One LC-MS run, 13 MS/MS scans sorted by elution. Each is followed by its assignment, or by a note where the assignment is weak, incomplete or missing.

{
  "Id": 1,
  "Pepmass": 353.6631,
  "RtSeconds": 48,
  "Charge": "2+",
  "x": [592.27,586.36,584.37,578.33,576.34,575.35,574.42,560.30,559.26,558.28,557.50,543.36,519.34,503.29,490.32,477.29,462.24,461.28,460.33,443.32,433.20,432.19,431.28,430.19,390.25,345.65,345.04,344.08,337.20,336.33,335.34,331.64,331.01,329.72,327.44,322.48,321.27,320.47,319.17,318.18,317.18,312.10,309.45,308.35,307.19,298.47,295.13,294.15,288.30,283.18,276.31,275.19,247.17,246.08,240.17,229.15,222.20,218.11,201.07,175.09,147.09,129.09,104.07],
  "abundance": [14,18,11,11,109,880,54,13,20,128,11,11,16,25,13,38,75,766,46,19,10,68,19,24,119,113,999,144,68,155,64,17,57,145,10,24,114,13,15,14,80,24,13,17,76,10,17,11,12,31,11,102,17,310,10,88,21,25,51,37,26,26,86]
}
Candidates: {"MNAN(deam)GAK": 0.99}
Peak annotations:
mz,ion
147.09,y(1)+
201.07,y(2)-NH3+
229.15,b(2)-NH3+
246.08,b(2)+
275.19,y(3)+
317.18,b(3)+
345.04,p-H2O++
345.65,p-NH3++
390.25,y(4)+
432.19,b(4)+
433.20,b(4)+ isotope
461.28,y(5)+
462.24,y(5)+ isotope
558.28,y(6)-NH3+
559.26,y(6)-NH3+ isotope
575.35,y(6)+
576.34,y(6)+ isotope

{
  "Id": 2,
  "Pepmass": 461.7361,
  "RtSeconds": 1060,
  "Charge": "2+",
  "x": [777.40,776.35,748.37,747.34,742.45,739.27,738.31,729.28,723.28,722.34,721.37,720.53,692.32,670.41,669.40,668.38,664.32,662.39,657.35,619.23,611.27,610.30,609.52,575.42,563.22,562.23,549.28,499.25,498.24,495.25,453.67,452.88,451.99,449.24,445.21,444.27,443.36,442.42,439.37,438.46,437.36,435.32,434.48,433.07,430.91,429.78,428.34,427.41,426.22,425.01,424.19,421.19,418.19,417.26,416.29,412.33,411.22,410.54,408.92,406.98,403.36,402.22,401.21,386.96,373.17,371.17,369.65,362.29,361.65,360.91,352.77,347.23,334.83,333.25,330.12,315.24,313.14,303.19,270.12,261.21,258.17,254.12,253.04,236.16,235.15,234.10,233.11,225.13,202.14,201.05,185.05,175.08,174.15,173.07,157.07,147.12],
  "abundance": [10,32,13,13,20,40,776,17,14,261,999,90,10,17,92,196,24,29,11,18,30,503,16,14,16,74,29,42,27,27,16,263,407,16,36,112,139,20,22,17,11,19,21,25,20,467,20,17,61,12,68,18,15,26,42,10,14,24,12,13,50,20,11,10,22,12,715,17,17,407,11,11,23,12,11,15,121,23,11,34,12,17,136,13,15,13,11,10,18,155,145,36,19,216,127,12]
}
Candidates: {"AIQN(deam)AYNK": 0.99}
Peak annotations:
mz,ion
157.07,a(2)+
185.05,b(2)+
261.21,y(2)+
313.14,b(3)+
369.65,y(6)++
424.19,y(3)+
425.01,y(3)+ isotope
426.22,y(7)++
495.25,y(4)+
499.25,b(5)+
610.30,y(5)+
611.27,y(5)+ isotope
662.39,b(6)+
738.31,y(6)+
739.27,y(6)+ isotope
776.35,b(7)+
777.40,b(7)+ isotope

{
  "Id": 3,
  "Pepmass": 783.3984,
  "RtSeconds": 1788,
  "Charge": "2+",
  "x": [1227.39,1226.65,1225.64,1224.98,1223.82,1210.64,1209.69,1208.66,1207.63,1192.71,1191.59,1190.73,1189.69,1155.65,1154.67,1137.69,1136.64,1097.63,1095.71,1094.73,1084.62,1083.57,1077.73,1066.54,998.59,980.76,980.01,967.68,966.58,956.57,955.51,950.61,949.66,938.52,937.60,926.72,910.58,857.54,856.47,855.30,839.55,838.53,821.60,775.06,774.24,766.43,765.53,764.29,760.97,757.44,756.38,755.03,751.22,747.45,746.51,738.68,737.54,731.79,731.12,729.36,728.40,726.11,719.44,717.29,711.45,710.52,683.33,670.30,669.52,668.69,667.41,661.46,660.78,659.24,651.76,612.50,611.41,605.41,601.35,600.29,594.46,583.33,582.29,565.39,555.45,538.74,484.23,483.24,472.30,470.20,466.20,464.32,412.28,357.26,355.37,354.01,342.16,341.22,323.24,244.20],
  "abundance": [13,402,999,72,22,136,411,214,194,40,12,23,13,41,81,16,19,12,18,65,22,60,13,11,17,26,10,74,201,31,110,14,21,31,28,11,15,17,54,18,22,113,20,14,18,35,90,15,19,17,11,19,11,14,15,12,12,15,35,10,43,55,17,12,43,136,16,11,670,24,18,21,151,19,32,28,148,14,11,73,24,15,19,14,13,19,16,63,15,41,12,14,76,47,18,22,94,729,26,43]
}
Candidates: {"DIQN(deam)QQQVQAAPPK": 0.95}
Peak annotations:
mz,ion
244.20,y(2)+
323.24,y(3)-H2O+
341.22,y(3)+
357.26,b(3)+
412.28,y(4)+
483.24,y(5)+
484.23,y(5)+ isotope
594.46,y(6)-NH3+
600.29,b(5)+
601.35,b(5)+ isotope
611.41,y(6)+
612.50,y(6)+ isotope
669.52,y(12)++
710.52,y(7)+
726.11,y(13)++
728.40,b(6)+
729.36,b(6)+ isotope
821.60,y(8)-NH3+
838.53,y(8)+
856.47,b(7)+
857.54,b(7)+ isotope
937.60,b(8)-H2O+
938.52,b(8)-NH3+
949.66,y(9)-NH3+
950.61,y(9)-NH3+ isotope
955.51,b(8)+
956.57,b(8)+ isotope
966.58,y(9)+
967.68,y(9)+ isotope
1083.57,b(9)+
1084.62,b(9)+ isotope
1094.73,y(10)+
1095.71,y(10)+ isotope
1154.67,b(10)+
1155.65,b(10)+ isotope
1192.71,y(11)-NH3+
1207.63,b(11)-H2O+
1208.66,b(11)-NH3+
1209.69,y(11)+
1210.64,y(11)+ isotope
1225.64,b(11)+
1226.65,b(11)+ isotope

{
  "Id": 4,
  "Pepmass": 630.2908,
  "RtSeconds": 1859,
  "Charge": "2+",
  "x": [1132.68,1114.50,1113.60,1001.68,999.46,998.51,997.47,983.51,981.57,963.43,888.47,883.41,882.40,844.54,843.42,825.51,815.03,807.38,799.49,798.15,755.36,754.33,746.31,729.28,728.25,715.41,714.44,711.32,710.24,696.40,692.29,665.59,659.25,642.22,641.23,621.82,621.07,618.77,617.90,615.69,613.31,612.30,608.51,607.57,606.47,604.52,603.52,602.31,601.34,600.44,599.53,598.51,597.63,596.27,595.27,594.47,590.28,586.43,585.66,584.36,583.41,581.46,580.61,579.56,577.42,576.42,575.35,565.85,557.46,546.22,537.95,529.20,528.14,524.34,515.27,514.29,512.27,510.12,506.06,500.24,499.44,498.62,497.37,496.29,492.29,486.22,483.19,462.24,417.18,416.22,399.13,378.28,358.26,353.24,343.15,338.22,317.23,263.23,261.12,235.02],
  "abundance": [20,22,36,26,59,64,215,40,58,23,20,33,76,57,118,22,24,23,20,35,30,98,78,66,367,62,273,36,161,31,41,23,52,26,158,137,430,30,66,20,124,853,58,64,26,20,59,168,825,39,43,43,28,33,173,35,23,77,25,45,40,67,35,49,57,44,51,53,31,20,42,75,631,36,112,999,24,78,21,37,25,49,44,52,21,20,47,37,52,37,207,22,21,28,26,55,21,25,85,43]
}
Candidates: {"EN(deam)GDELSPGVNK": 0.98}
Peak annotations:
mz,ion
261.12,y(2)+
343.15,y(3)-NH3+
399.13,b(4)-H2O+
496.29,y(5)-H2O+
514.29,y(5)+
515.27,y(5)+ isotope
528.14,b(5)-H2O+
546.22,b(5)+
583.41,y(6)-H2O+
584.36,y(6)-NH3+
601.34,y(6)+
602.31,y(6)+ isotope
621.07,p-H2O++
641.23,b(6)-H2O+
659.25,b(6)+
696.40,y(7)-H2O+
714.44,y(7)+
715.41,y(7)+ isotope
728.25,b(7)-H2O+
746.31,b(7)+
843.42,y(8)+
844.54,y(8)+ isotope
882.40,b(9)-H2O+
997.47,y(10)-H2O+

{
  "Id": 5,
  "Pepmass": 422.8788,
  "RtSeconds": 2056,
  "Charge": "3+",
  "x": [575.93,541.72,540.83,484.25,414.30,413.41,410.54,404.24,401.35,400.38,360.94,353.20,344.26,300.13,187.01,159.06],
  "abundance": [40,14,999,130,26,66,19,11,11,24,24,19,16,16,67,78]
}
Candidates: {"SVLFDEN(deam)GKEK": 0.95}
Peak annotations:
mz,ion
159.06,a(2)+
187.01,b(2)+
360.94,y(9)+++
484.25,y(8)++
540.83,y(9)++

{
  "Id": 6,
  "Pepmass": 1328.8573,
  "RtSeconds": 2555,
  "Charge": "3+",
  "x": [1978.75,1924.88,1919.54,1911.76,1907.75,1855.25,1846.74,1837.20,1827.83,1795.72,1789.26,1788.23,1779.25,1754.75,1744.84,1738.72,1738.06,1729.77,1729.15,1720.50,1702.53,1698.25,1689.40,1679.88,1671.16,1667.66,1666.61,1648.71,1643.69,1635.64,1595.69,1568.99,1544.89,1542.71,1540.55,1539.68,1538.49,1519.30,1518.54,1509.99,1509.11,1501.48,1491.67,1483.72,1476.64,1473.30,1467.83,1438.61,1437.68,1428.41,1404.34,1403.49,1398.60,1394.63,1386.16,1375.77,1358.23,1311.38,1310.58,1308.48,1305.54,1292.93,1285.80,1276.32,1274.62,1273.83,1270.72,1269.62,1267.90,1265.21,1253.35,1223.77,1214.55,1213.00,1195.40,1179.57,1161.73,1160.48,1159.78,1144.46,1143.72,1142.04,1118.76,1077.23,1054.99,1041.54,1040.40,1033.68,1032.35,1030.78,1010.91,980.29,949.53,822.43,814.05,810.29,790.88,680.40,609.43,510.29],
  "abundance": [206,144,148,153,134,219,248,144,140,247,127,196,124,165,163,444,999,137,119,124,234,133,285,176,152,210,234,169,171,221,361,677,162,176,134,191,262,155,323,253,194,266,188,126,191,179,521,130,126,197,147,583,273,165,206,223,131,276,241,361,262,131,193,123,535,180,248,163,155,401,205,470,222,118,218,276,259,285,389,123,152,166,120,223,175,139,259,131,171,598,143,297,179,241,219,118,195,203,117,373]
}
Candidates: {"EETTEEETTEEETGAEETGEETGSEDN(deam)GSSEAVTDM(ox)K": 0.45, "EETTEEETTEEETGAEETGEETGSEDNGSSEAVTDM(ox)K with an M+1 precursor": 0.40}
Peak annotations for the first candidate:
mz,ion
510.29,y(4)+
609.43,y(5)+
680.40,y(6)+
949.53,b(8)+
980.29,y(19)++
1030.78,y(20)++
1032.35,b(9)-H2O+
1040.40,y(10)+
1041.54,y(10)+ isotope
1159.78,y(22)++
1179.57,b(10)+
1195.40,y(23)++
1223.77,y(24)++
1270.72,y(12)+
1274.62,y(25)++
1308.48,b(11)+
1358.23,b(25)++
1403.49,y(27)++
1437.68,b(12)+
1438.61,b(12)+ isotope
1467.83,y(28)++
1473.30,b(27)++
1501.48,b(28)++
1518.54,y(29)++
1538.49,b(13)+
1539.68,b(13)+ isotope
1568.99,y(30)++
1595.69,b(14)+
1648.71,b(15)-H2O+
1666.61,b(15)+
1667.66,b(15)+ isotope
1679.88,b(32)-H2O++
1698.25,y(32)++
1738.06,b(33)++
1795.72,b(16)+
1924.88,b(17)+

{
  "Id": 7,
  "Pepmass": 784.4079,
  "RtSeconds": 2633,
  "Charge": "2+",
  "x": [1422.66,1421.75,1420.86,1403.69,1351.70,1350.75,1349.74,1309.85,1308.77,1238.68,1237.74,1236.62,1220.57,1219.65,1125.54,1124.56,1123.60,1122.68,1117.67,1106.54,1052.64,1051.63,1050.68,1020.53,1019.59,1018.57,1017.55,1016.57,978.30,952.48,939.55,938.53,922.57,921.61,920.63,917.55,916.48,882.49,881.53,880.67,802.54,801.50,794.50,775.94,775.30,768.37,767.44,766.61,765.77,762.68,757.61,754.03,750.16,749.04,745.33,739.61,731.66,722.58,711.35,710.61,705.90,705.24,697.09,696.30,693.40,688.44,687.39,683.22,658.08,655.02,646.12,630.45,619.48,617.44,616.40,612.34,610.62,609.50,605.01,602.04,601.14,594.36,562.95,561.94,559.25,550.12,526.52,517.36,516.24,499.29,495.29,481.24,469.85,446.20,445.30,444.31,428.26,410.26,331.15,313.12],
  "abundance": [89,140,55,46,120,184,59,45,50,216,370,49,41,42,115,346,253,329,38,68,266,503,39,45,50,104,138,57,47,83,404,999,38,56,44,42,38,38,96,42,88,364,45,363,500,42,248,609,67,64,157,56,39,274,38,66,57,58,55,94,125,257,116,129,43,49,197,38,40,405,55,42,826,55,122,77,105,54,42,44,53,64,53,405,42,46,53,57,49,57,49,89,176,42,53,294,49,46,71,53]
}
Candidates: {"ASTAN(deam)AIHNAGDLLAK": 0.98}
Peak annotations:
mz,ion
428.26,b(5)-H2O+
444.31,y(4)+
445.30,y(4)+ isotope
446.20,b(5)+
469.85,y(9)++
499.29,b(6)-H2O+
517.36,b(6)+
559.25,y(5)+
561.94,y(11)++
612.34,b(7)-H2O+
616.40,y(6)+
617.44,y(6)+ isotope
619.48,y(12)++ or b(13)++
630.45,b(7)+
655.02,y(13)++
687.39,y(7)+
688.44,y(7)+ isotope
749.04,y(15)++
767.44,b(8)+
768.37,b(8)+ isotope
775.30,p-H2O++
801.50,y(8)+
802.54,y(8)+ isotope
881.53,b(9)+
882.49,b(9)+ isotope
920.63,y(9)-H2O+
921.61,y(9)-NH3+
922.57,y(9)-NH3+ isotope
938.53,y(9)+
939.55,y(9)+ isotope
952.48,b(10)+
1051.63,y(10)+
1052.64,y(10)+ isotope
1106.54,b(12)-H2O+
1122.68,y(11)+
1123.60,y(11)+ isotope
1124.56,b(12)+
1125.54,b(12)+ isotope
1237.74,y(12)+
1238.68,y(12)+ isotope
1308.77,y(13)+
1309.85,y(13)+ isotope
1350.75,b(14)+
1351.70,b(14)+ isotope
1403.69,b(15)-H2O+
1421.75,b(15)+
1422.66,b(15)+ isotope

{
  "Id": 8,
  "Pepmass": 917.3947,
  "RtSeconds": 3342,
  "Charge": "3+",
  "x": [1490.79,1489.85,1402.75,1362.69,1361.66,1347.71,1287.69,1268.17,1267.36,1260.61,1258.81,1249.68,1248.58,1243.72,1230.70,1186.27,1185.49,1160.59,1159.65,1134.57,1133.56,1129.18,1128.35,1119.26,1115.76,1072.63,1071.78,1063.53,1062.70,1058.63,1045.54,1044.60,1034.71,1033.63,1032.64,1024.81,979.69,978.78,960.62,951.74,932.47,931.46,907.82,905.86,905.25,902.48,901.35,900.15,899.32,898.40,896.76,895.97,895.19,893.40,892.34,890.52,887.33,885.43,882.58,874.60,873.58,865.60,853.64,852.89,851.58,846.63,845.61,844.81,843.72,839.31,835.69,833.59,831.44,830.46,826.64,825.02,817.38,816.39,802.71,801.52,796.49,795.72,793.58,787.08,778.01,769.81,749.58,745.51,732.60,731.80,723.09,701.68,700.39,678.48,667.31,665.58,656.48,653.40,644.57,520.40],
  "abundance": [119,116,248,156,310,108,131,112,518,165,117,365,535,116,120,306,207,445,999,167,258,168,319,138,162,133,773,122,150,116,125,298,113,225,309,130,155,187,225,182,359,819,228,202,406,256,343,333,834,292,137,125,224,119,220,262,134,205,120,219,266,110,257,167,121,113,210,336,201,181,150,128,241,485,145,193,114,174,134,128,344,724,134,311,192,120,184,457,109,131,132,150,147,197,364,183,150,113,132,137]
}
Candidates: {"TDYDLGQHQTTSN(deam)QDLTYFDEEK with an M+1 precursor": 0.85}
Peak annotations:
mz,ion
520.40,y(4)+
644.57,y(10)++
667.31,y(5)+
745.51,y(12)++
787.08,b(14)-H2O++ or y(13)-H2O++
795.72,y(13)++ or b(14)++
830.46,y(6)+
831.44,y(6)+ isotope
853.64,b(15)++
931.46,y(7)+
932.47,y(7)+ isotope
960.62,b(17)++
1044.60,y(8)+
1045.54,y(8)+ isotope
1058.63,b(9)+
1071.78,y(18)++
1115.76,b(19)++
1128.35,y(19)++
1159.65,y(9)+
1160.59,y(9)+ isotope
1260.61,b(11)+
1267.36,y(21)++
1287.69,y(10)+
1347.71,b(12)+
1402.75,y(11)+

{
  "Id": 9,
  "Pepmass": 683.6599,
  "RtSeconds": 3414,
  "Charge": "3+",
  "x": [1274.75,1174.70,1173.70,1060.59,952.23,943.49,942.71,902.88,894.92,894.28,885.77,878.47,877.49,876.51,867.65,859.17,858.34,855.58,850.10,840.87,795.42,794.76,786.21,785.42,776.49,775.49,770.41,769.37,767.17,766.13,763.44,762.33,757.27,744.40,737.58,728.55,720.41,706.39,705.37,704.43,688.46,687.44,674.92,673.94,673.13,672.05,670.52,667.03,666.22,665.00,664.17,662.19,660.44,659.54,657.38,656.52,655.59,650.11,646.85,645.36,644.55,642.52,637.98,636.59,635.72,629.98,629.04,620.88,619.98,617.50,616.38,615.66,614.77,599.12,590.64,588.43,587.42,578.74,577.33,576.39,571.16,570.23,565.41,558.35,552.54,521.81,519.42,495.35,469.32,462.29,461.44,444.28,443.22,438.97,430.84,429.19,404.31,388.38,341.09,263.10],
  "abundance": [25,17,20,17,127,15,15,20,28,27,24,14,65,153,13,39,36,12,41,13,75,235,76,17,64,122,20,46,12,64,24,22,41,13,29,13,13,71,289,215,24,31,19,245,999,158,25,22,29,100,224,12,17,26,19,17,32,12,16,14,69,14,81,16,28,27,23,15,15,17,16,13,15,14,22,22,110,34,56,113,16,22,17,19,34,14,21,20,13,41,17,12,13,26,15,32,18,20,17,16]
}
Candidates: {"FN(deam)AQGWGPSNLTAQGDSAVK": 0.85, "FNAQ(deam)GWGPSNLTAQGDSAVK": 0.10}
Peak annotations for the first candidate:
mz,ion
438.97,y(9)++
462.29,b(4)+
552.54,y(11)++
576.39,y(6)+
577.33,y(6)+ isotope
637.98,b(12)++
644.55,y(13)++
673.13,y(14)++
704.43,y(7)+
705.37,b(6)+
706.39,b(6)+ isotope
737.58,b(14)++
762.33,b(7)+
775.49,y(8)+
776.49,y(8)+ isotope
794.76,y(16)++
876.51,y(9)+
877.49,y(9)+ isotope
952.23,b(19)++
1274.75,b(12)+

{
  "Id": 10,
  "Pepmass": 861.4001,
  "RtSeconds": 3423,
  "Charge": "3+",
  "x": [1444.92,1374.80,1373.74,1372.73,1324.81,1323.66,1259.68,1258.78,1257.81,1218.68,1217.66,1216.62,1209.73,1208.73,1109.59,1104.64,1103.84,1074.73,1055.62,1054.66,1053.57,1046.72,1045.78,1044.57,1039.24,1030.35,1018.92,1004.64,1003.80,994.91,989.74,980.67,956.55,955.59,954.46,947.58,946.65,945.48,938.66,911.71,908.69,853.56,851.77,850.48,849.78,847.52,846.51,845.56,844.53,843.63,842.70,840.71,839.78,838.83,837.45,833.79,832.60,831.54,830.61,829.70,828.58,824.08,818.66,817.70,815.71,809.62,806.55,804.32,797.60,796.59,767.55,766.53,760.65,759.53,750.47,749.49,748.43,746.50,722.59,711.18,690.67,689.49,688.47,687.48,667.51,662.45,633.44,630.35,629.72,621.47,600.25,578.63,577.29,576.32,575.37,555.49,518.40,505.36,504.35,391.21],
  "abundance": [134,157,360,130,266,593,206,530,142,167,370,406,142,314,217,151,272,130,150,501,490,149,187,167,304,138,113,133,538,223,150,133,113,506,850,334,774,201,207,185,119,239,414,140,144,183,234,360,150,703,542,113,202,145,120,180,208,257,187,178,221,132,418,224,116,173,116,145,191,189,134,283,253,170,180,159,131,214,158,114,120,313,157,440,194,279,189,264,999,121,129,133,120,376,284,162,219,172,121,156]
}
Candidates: {"YNHSMIVTYVDPSQ(deam)DAAIAENGGK with an M+1 precursor": 0.60, "YNHSMIVTYVDPSQDAAIAEN(deam)GGK with an M+1 precursor": 0.30}
Peak annotations for the first candidate:
mz,ion
504.35,y(5)+
555.49,b(9)++
575.37,y(6)+
629.72,y(13)++
633.44,b(5)+
662.45,b(11)++
687.48,y(14)++
688.47,y(7)+
711.18,b(12)++
746.50,b(6)+
759.53,y(8)+
818.66,y(16)++
830.61,y(9)+
845.56,b(7)+
846.51,b(7)+ isotope
938.66,b(17)-H2O++
945.48,y(10)+
946.65,b(8)+
1074.73,y(11)+
1109.59,b(9)+
1208.73,b(10)+
1258.78,y(13)+
1259.68,y(13)+ isotope
1323.66,b(11)+
1324.81,b(11)+ isotope
1373.74,y(14)+
1374.80,y(14)+ isotope

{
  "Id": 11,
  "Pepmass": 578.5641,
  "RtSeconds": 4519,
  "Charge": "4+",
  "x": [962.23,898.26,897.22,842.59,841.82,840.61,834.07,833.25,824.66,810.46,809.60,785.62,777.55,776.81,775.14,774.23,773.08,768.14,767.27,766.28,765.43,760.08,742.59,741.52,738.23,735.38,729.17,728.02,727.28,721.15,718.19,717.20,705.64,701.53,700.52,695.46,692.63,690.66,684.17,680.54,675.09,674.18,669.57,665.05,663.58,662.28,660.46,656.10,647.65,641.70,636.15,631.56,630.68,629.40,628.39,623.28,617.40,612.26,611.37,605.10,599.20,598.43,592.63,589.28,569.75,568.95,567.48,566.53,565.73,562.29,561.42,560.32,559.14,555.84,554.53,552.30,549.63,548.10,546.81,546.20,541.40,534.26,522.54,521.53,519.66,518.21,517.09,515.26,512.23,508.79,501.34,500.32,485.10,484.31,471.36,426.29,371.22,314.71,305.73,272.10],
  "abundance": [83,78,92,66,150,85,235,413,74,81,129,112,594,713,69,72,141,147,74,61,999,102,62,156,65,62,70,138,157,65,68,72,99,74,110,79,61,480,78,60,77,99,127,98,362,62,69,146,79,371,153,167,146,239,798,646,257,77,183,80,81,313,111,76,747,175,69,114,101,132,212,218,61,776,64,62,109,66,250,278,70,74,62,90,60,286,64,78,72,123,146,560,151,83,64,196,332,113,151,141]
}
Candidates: {"QLSDQGKLDKLEDVLQEVPR with an M+1 precursor": 0.99}
Peak annotations:
mz,ion
272.10,y(2)+
371.22,y(3)+
426.29,b(4)-H2O+
500.32,y(4)+
501.34,y(4)+ isotope
611.37,y(5)-NH3+ or b(6)-H2O+
623.28,y(16)+++
628.39,y(5)+
663.58,y(11)++
690.66,y(18)+++
721.15,y(12)++
741.52,y(6)+
742.59,y(6)+ isotope
777.55,y(13)++
785.62,b(14)++
840.61,y(7)+
841.82,y(14)++ or b(15)++

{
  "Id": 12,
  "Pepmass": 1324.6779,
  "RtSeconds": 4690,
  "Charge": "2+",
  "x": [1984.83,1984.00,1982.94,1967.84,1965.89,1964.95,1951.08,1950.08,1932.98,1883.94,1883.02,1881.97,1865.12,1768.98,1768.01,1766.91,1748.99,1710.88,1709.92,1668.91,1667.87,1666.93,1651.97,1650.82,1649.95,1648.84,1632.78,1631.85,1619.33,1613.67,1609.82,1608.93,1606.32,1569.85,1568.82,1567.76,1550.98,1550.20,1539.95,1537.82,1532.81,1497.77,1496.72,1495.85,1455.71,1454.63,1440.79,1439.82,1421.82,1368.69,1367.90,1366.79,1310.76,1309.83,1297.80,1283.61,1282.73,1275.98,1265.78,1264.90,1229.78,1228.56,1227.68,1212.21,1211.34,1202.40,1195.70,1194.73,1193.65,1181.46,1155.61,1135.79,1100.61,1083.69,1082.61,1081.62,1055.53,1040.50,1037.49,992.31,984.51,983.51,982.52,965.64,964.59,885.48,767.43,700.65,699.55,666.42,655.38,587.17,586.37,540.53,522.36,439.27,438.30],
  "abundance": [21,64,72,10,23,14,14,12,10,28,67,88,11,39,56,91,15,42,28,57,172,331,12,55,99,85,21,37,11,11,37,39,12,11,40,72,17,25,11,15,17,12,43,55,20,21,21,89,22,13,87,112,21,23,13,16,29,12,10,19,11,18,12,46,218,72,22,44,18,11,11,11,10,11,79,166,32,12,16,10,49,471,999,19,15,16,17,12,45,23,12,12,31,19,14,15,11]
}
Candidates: {"NLPIEVTN(deam)GTLEGDIVPGEITFYR": 0.95}
Peak annotations:
mz,ion
586.37,y(4)+
587.17,y(4)+ isotope
666.42,b(6)+
699.55,y(5)+
700.65,y(5)+ isotope
982.52,y(8)+
983.51,y(8)+ isotope
1081.62,y(9)+
1082.61,y(9)+ isotope
1194.73,y(10)+
1195.70,y(10)+ isotope
1211.34,y(22)++
1282.73,b(12)+
1283.61,b(12)+ isotope
1309.83,y(11)+
1310.76,y(11)+ isotope
1366.79,y(12)+
1367.90,y(12)+ isotope
1454.63,b(14)+
1455.71,b(14)+ isotope
1495.85,y(13)+
1496.72,y(13)+ isotope
1567.76,b(15)+
1568.82,b(15)+ isotope
1608.93,y(14)+
1609.82,y(14)+ isotope
1648.84,b(16)-H2O+
1649.95,b(16)-NH3+
1650.82,b(16)-NH3+ isotope
1666.93,b(16)+
1667.87,b(16)+ isotope
1709.92,y(15)+
1766.91,y(16)+
1768.01,y(16)+ isotope
1881.97,y(17)+
1883.02,y(17)+ isotope
1965.89,y(18)-NH3+
1982.94,y(18)+
1984.00,y(18)+ isotope

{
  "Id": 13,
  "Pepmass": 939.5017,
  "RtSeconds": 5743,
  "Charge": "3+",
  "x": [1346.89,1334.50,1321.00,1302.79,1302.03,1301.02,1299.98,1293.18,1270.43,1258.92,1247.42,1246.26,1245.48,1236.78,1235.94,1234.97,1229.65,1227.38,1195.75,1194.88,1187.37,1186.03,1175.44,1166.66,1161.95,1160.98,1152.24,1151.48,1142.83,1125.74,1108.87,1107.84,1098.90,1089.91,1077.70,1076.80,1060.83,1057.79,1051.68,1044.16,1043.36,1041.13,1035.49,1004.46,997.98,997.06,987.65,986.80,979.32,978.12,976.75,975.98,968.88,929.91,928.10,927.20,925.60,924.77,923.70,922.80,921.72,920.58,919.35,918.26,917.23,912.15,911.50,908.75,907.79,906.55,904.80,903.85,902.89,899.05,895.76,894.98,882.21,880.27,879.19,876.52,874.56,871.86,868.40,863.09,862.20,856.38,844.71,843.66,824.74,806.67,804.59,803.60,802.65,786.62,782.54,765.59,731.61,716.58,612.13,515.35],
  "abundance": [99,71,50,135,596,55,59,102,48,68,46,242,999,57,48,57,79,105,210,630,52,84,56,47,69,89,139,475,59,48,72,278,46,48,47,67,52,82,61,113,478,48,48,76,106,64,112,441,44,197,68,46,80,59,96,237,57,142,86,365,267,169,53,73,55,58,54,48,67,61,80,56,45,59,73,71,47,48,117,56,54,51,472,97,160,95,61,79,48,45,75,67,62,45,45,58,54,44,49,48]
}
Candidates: {"NVLTSSEIQSADIIILAVDKNVEMGR with an M+1 precursor": 0.60, "NVLTSSEIQSADIIILAVDKN(deam)VEMGR": 0.20, "NVLTSSEIQ(deam)SADIIILAVDKNVEMGR": 0.15}
Peak annotations for the first candidate:
mz,ion
515.35,b(5)+
868.40,y(24)+++
879.19,y(16)++
922.80,y(17)++
986.80,y(18)++
1043.36,y(19)++
1107.84,y(20)++
1151.48,y(21)++
1194.88,y(22)++
1227.38,b(23)++
1245.48,y(23)++ or b(12)+
1302.03,y(24)++

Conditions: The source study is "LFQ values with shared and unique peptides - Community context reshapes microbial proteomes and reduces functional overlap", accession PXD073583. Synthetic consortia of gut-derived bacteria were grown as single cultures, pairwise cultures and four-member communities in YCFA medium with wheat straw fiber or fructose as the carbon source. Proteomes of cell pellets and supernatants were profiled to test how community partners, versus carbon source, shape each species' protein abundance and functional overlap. Cell pellets sonicated, proteins separated by SDS-PAGE with in-gel digestion, or S-Trap plus basic pH reversed-phase fractionation for pairwise pellets; supernatants enriched with StrataClean beads then gel. C18 nanoLC, CID data-dependent MS/MS on LTQ Orbitrap, Velos Pro or Elite. Conditions of this sample: medium: YCFA medium. Proteins were proteolysed with trypsin. Which fragmentation method? CID. Fragment tolerance: 0.5 m/z.